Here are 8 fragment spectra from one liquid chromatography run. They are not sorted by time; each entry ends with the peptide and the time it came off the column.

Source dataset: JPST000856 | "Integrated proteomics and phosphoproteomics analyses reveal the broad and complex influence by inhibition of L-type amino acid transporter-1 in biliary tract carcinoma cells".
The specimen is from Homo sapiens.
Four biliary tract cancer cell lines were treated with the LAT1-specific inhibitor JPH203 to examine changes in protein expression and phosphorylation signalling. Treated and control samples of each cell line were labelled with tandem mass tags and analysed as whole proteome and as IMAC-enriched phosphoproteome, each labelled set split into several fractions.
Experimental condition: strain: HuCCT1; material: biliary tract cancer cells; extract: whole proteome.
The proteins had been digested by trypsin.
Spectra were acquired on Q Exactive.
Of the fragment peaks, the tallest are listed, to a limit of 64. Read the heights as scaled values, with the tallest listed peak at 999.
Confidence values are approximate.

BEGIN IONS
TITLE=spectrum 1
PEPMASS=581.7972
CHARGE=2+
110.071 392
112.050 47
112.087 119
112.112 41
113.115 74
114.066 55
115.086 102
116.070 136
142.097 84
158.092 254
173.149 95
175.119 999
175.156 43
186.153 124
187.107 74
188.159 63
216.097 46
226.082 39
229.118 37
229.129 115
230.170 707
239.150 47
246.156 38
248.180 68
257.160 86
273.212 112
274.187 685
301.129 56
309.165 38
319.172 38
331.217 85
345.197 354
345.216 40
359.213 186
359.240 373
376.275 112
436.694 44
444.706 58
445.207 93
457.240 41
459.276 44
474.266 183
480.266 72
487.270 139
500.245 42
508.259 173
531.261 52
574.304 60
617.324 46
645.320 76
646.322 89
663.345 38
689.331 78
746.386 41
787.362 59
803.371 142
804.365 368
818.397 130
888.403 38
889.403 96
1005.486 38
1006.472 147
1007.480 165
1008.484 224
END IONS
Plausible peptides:
  (tmt)-EQSN(deam)DIAR - 99%
Identified fragments: 175.119 y1 | 230.170 tag ion | 359.240 y3 | 804.365 b5 | 158.092 y1-NH3 | 359.213 b1 | 474.266 y4 | 487.270 b2 | 112.087 immonium R-NH3 | 229.129 y2-NH3 | 331.217 a1 | 689.331 b4 | 574.304 b3 | 787.362 y7-NH3 | 459.276 a2 | 457.240 y4-NH3 | 246.156 y2
Eluted at 39.2 min

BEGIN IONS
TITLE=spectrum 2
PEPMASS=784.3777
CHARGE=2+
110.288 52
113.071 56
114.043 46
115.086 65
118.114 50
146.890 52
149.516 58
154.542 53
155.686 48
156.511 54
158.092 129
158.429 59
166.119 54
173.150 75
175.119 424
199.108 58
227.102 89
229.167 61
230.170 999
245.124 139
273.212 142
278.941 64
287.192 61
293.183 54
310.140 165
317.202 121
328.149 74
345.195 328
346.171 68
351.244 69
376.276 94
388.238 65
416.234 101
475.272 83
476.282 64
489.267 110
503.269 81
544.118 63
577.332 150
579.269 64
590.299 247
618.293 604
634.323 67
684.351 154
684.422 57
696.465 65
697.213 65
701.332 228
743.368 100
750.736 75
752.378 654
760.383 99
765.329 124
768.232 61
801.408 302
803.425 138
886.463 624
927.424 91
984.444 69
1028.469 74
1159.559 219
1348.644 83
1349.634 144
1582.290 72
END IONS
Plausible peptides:
  (tmt)-N(deam)ASDM(ox)PETITSR - 99%
Identified fragments: 230.170 tag ion | 752.378 precursor-CH4SO^2 | 886.463 y8-CH4SO | 618.293 b4 | 175.119 y1 | 345.195 b1 | 590.299 a4 | 701.332 b5-CH4SO | 1159.559 y11-CH4SO | 310.140 int PET-H2O | 577.332 y5 | 245.124 y2-NH3 | 803.425 y7 | 158.092 y1-NH3 | 765.329 b5 | 317.202 a1 | 416.234 b2 | 927.424 b7-CH4SO | 475.272 a3 | 503.269 b3 | 1028.469 b8-CH4SO | 328.149 int PET | 346.171 y3-NH3 | 388.238 a2 | 476.282 y4
Eluted at 54.7 min

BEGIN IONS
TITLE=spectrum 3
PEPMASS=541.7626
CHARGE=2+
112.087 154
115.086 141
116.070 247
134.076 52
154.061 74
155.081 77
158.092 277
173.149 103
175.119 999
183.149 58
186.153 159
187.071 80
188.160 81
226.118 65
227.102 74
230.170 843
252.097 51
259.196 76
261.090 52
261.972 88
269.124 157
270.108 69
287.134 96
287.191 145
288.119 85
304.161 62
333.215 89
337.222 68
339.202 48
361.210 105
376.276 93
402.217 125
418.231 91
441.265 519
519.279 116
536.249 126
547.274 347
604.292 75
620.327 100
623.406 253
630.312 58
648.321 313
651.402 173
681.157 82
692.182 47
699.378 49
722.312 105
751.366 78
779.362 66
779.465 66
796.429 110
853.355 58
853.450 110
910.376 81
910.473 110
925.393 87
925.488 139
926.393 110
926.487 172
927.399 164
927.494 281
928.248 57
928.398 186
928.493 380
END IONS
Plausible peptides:
  (tmt)-MGQ(deam)TMER - 99%
Identified fragments: 175.119 y1 | 230.170 tag ion | 547.274 b3 | 648.321 b4 | 158.092 y1-NH3 | 112.087 immonium R-NH3 | 536.249 y4 | 519.279 a3 | 361.210 b1 | 722.312 y6 | 620.327 a4 | 287.134 y2-NH3 | 418.231 b2 | 333.215 a1 | 288.119 int GQ(deam)T | 751.366 a5 | 270.108 int GQ(deam)T-H2O | 779.362 b5 | 304.161 y2 | 630.312 b4-H2O
Eluted at 52.6 min

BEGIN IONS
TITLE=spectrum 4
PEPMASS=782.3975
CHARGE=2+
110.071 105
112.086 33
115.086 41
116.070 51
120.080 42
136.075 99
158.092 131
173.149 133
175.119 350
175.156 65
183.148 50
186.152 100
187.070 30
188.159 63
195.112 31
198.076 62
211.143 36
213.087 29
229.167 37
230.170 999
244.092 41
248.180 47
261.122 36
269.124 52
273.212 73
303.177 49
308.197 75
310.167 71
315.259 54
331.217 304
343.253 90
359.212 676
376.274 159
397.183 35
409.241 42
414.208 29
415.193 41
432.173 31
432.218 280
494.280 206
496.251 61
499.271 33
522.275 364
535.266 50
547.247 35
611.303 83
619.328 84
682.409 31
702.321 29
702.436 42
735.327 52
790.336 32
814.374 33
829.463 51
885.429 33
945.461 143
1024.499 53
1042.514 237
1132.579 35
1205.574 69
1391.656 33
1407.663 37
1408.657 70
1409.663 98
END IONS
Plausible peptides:
  (tmt)-EYPPITSDQ(deam)QR - 90%
  (tmt)-EYPPITSDQQ(deam)R - 10%
The doubt is over which residue is modified.
Identified fragments, assuming the first: 230.170 tag ion | 359.212 b1 | 522.275 b2 | 175.119 y1 | 331.217 a1 | 432.218 y3 | 1042.514 y9 | 494.280 a2 | 945.461 y8 | 158.092 y1-NH3 | 136.075 immonium Y | 619.328 b3 | 611.303 int PPITSD | 308.197 int PPI | 1205.574 y10 | 1024.499 y9-H2O | 735.327 y6 | 829.463 b5 | 183.148 int PI-CO | 303.177 y2 | 409.241 int PPIT | 415.193 y3-NH3 | 261.122 int YP | 211.143 int PI | 1132.579 b8 | 547.247 y4 | 112.086 immonium R-NH3 | 195.112 int PP | 414.208 y3-H2O
Eluted at 69.2 min

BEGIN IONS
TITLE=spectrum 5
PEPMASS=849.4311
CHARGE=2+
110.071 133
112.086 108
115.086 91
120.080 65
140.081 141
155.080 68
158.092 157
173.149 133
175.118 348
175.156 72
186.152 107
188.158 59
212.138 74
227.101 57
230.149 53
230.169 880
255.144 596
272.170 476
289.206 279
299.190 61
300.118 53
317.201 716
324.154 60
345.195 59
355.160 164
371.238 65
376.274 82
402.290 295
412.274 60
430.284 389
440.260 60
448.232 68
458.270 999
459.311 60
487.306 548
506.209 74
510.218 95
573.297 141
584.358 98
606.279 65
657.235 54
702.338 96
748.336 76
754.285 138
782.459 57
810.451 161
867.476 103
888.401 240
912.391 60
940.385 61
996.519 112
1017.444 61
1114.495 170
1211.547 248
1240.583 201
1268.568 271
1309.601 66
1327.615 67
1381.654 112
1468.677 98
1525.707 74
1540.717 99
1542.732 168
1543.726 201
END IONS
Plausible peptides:
  (tmt)-SLGPPQ(deam)GEEDSVPR - 99%
Identified fragments: 458.270 y4 | 230.169 tag ion | 317.201 b1 | 255.144 y2-NH3 | 487.306 b3 | 272.170 y2 | 430.284 b2 | 175.118 y1 | 402.290 a2 | 289.206 a1 | 1268.568 y12 | 1211.547 y11 | 888.401 y8 | 1240.583 b10 | 1114.495 y10 | 810.451 b6 | 158.092 y1-NH3 | 573.297 y5 | 1381.654 y13 | 996.519 b8 | 112.086 immonium R-NH3 | 867.476 b7 | 584.358 b4 | 702.338 y6 | 510.218 int PPQ(deam)GE | 155.080 int GP | 1327.615 b11 | 1309.601 b11-H2O | 371.238 y3 | 606.279 y11^2 | 1017.444 y9 | 324.154 int PPQ(deam) | 412.274 b2-H2O | 440.260 y4-H2O | 459.311 a3 | 782.459 a6 | 227.101 int PQ(deam) | 657.235 int PQ(deam)GEED
Eluted at 75.8 min

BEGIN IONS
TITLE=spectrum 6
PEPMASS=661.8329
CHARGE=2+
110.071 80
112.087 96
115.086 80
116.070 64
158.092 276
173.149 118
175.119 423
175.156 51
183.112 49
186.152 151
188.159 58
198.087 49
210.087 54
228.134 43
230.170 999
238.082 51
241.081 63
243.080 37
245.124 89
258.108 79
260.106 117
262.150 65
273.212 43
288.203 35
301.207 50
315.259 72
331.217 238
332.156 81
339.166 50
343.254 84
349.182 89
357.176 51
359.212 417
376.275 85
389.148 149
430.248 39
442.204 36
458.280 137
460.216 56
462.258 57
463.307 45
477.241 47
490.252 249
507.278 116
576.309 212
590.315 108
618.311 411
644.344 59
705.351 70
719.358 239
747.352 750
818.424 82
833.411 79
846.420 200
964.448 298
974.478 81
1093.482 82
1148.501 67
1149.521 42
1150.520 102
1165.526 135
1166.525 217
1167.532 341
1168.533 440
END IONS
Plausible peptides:
  (tmt)-EMQEVQSSR - 99%
Identified fragments: 230.170 tag ion | 747.352 b4 | 175.119 y1 | 359.212 b1 | 618.311 b3 | 964.448 y8 | 158.092 y1-NH3 | 490.252 b2 | 719.358 a4 | 331.217 a1 | 576.309 y5 | 846.420 b5 | 389.148 int MQE | 260.106 int MQ | 590.315 a3 | 112.087 immonium R-NH3 | 245.124 y2-NH3 | 349.182 y3 | 818.424 a5 | 974.478 b6 | 332.156 y3-NH3 | 833.411 y7 | 258.108 int QE | 705.351 y6 | 262.150 y2 | 462.258 a2 | 460.216 y4-NH3 | 357.176 int QEV | 339.166 int QEV-H2O | 477.241 y4 | 228.134 int VQ
Eluted at 48.6 min

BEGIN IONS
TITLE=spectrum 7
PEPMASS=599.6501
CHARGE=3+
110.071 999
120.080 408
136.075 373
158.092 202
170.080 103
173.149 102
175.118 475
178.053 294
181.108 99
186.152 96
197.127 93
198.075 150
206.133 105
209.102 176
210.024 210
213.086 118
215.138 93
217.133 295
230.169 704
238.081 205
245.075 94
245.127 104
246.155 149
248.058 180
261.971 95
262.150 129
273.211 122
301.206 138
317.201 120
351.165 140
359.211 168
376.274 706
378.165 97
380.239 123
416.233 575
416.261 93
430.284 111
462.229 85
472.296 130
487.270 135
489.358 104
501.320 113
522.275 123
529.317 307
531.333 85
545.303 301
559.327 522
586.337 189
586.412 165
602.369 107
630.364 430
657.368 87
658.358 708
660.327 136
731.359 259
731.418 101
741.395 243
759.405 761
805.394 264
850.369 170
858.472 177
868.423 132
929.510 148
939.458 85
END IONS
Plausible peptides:
  (tmt)-SLEAQ(deam)VAHADQ(deam)QLR - 90%
  (tmt)-SLEAQ(deam)VAHADQQ(deam)LR - 5%
The doubt is over which residue is modified.
Identified fragments, assuming the first: 110.071 immonium H | 759.405 b5 | 230.169 tag ion | 559.327 b3 | 175.118 y1 | 630.364 b4 | 545.303 y4 | 731.359 y6 | 741.395 b5-H2O | 158.092 y1-NH3 | 858.472 b6 | 929.510 b7 | 660.327 y5 | 868.423 y7 | 317.201 b1 | 430.284 b2 | 602.369 a4 | 416.261 y3 | 939.458 y8 | 531.333 a3
Eluted at 94.9 min

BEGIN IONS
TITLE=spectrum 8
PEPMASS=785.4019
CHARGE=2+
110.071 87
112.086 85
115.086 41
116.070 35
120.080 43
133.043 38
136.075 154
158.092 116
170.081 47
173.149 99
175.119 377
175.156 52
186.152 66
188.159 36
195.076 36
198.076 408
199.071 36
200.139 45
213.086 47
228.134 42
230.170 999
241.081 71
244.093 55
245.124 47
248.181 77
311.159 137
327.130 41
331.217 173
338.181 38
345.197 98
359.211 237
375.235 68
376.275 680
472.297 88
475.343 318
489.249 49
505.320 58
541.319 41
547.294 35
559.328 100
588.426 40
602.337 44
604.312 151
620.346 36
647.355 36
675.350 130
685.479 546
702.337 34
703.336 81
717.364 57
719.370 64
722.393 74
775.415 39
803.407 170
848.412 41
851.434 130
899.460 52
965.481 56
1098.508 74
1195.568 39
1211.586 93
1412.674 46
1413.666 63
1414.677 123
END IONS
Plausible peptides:
  (tmt)-EISYENTQ(deam)ISR - 98%
Identified fragments: 230.170 tag ion | 175.119 y1 | 359.211 b1 | 331.217 a1 | 136.075 immonium Y | 851.434 b5 | 158.092 y1-NH3 | 559.328 b3 | 1211.586 y10 | 472.297 b2 | 112.086 immonium R-NH3 | 1098.508 y9 | 722.393 b4 | 375.235 y3 | 719.370 y6 | 965.481 b6 | 245.124 y2-NH3 | 848.412 y7 | 541.319 b3-H2O | 1195.568 b8 | 702.337 y6-NH3
Eluted at 76.3 min